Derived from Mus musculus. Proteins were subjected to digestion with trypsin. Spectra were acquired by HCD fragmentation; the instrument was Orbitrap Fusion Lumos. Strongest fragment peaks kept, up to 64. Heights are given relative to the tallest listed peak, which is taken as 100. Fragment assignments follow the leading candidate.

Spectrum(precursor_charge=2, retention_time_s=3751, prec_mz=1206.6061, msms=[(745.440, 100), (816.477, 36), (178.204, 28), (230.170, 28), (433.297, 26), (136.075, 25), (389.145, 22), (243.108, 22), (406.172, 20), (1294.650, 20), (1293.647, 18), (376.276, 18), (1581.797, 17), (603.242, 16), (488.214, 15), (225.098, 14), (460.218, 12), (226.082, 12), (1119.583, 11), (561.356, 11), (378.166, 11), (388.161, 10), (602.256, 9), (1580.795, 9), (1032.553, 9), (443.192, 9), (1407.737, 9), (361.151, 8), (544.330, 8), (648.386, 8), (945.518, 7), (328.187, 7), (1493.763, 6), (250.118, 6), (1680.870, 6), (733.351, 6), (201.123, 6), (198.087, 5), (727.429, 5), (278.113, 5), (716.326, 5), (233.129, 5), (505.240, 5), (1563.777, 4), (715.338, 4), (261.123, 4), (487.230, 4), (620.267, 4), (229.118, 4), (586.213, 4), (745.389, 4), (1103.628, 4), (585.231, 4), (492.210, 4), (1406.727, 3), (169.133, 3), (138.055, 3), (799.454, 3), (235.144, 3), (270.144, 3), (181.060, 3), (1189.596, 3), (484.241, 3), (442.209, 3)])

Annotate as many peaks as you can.
  745.440 y5
  816.477 y6
  230.170 cleaved tag
  433.297 y2
  136.075 immonium Y
  389.145 b3-NH3
  243.108 b2
  406.172 b3
  376.276 y1
  1581.797 y14 isotope
  603.242 b5-NH3
  488.214 b4-NH3
  225.098 b2-H2O
  226.082 b2-NH3
  561.356 y3
  378.166 internal YVD
  388.161 b3-H2O
  602.256 b5-H2O
  1580.795 y14
  1032.553 y8
  544.330 y3-NH3
  648.386 y4
  945.518 y7
  328.187 internal VDL
  1493.763 y13
  250.118 internal NY-CO
  733.351 b6
  201.123 internal SL
  727.429 y5-H2O
  278.113 internal NY
  716.326 b6-NH3
  505.240 b4
  1563.777 y14-NH3
  715.338 b6-H2O
  487.230 b4-H2O
  620.267 b5
  229.118 internal DL
  492.210 internal NYVD
  1406.727 y12
  799.454 y6-NH3

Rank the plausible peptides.
QNYVDLVSSLSSSSEAPSQGK[+229.1629]
Chance of being right: 99%
Other candidates: none in contention

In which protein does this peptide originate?
Enoyl-CoA delta isomerase 2 (Eci2, Q9WUR2), residues 107 to 127.

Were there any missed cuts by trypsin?
No.